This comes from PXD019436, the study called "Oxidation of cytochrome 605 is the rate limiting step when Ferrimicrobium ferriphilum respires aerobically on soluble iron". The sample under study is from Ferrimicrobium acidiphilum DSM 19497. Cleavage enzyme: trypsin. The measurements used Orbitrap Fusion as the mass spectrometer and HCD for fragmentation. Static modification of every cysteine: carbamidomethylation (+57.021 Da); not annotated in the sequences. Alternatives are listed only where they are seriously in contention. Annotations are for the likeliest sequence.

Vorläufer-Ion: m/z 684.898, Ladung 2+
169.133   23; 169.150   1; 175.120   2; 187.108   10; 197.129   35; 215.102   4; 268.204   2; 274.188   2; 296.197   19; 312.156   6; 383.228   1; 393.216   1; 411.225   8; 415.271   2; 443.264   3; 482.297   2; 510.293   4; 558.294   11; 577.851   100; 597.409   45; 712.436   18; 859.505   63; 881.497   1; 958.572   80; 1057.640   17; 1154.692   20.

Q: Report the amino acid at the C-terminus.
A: R, arginine.

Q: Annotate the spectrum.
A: y_1 175.120, y_2 274.188, y_5 597.409, y_6 712.436, y_7 859.505, y_8 958.572, y_9 1057.640, y_10 1154.692, y_10(2+) 577.851, b_2 215.102, b_3 312.156, b_4 411.225, b_5 510.293, b_4-H2O 393.216, a_2 187.108, a_4 383.228, a_5 482.297, VP-CO internal 169.133, VP internal 197.129, VPV internal 296.197, PVVF internal 443.264, PVVFD internal 558.294

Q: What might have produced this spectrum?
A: DVPVVFDPLIVR (prob. 99%)

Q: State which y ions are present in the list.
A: y1, y2, y5, y6, y7, y8, y9 and y10.

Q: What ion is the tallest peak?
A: m/z 577.851, ion y_10(2+), the last 10 residues (PVVFDPLIVR), charge 2+.

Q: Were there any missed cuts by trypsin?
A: No missed sites.